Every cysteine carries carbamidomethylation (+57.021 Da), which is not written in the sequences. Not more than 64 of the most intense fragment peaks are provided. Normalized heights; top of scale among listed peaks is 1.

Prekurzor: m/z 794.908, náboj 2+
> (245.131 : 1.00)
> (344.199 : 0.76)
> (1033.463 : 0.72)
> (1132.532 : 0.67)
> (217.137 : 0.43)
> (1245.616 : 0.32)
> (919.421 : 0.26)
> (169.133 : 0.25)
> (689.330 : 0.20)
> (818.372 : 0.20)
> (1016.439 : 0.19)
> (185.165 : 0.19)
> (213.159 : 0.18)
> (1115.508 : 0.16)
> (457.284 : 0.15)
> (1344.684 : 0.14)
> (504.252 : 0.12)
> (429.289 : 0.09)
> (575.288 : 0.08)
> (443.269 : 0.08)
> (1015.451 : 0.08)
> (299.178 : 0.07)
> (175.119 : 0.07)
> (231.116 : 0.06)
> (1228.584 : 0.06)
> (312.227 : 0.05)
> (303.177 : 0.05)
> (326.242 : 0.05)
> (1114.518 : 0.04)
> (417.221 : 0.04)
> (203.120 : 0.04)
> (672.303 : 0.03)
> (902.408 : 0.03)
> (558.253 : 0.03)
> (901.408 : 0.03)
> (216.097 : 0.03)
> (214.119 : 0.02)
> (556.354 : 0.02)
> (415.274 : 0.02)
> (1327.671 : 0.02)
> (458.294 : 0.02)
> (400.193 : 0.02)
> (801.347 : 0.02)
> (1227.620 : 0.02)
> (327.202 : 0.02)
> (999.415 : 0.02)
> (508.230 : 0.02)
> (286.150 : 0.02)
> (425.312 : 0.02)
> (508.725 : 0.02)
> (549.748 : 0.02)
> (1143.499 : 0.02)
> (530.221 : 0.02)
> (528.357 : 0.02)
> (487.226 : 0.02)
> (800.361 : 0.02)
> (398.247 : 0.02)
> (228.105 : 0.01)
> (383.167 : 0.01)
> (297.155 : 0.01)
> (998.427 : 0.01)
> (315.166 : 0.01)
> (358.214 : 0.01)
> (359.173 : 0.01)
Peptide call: LMVIVNTENASNQR
How sure: 99%
Next best: none
Modifications: none
Formula: C65H113N21O23S
Calculated mass: 1587.8039 Da
Share of listed intensity explained: 91%
Protein: BNR/Asp-box repeat domain protein (SPO2210, Q5LRB9)
Residues: 101-114
Protein's organism: Ruegeria pomeroyi
Measured neutral mass: 1587.801 Da
Order not shown by the fragments: L1-M2
Peak assignments: y1 = 175.119, int. VI-28 = 185.165, int. MV-28 = 203.120, int. VI = 213.159, int. VN = 214.119, int. NT = 216.097, a2 = 217.137, int. MV = 231.116, b2 = 245.131, y2-17 = 286.150, int. VNT-18 = 297.155, y2 = 303.177, int. VIV = 312.227, int. VNT = 315.166, int. IVN = 327.202, b3 = 344.199, y3-17 = 400.193, y3 = 417.221, a4 = 429.289, int. MVIV = 443.269, b4 = 457.284, y4-17 = 487.226, y4 = 504.252, y9-18(2+) = 508.230, y9-17(2+) = 508.725, a5 = 528.357, b5 = 556.354, y5 = 575.288, y6-17 = 672.303, y6 = 689.330, y7-18 = 800.361, y7-17 = 801.347, y7 = 818.372, y8-18 = 901.408, y8-18 M+1 = 902.408, y8 = 919.421, y9-18 = 1015.451, y9-17 = 1016.439, y9 = 1033.463, y10-18 = 1114.518, y10-17 = 1115.508, y10 = 1132.532, y11-17 = 1228.584, y11 = 1245.616, y12 = 1344.684

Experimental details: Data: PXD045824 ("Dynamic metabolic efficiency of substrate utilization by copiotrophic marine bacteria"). Species listed for the study: Alteromonas macleodii and Ruegeria pomeroyi DSS-3. Sample details: strain: DSS-3; material: cells; medium: acetate. Digestion protease: trypsin. Spectra were acquired on Orbitrap Fusion.